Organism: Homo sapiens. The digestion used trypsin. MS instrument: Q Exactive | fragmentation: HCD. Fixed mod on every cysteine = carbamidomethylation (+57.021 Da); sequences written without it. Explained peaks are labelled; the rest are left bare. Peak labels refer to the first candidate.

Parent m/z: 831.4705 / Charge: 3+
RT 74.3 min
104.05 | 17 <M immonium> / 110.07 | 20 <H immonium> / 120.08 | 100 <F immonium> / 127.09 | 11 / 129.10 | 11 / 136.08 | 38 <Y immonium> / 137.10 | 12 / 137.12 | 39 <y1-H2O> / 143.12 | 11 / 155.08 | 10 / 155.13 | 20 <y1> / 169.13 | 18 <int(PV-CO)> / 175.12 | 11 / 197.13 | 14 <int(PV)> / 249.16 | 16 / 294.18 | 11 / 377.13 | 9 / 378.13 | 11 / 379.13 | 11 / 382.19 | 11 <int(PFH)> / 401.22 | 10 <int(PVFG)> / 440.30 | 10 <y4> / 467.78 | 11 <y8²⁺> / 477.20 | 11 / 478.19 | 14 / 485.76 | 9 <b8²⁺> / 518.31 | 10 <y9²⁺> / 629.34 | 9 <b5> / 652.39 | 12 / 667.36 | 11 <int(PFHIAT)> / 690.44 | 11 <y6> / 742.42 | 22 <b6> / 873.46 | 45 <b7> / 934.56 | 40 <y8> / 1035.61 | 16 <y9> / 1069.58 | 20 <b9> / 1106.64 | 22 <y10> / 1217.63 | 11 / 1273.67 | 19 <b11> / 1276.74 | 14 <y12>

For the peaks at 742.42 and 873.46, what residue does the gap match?
The spacing of 131.04 matches methionine (M), whose residue mass is 131.04.

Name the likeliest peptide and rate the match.
K[Label:13C(6)15N(2)]YETVIMPVFGIATPFHIATIK[Label:13C(6)15N(2)]
P(correct): 99%
Runners-up: none close

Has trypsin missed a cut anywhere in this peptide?
None were missed.

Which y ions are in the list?
y1, y4, y6, y8, y9, y10 and y12.

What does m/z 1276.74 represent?
The ion observed at m/z 1276.74 is y12. It represents the last 12 residues (GIATPFHIATIK), charge 1+.

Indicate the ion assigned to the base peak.
m/z 120.08 is labelled F immonium, which refers to the immonium ion of phenylalanine.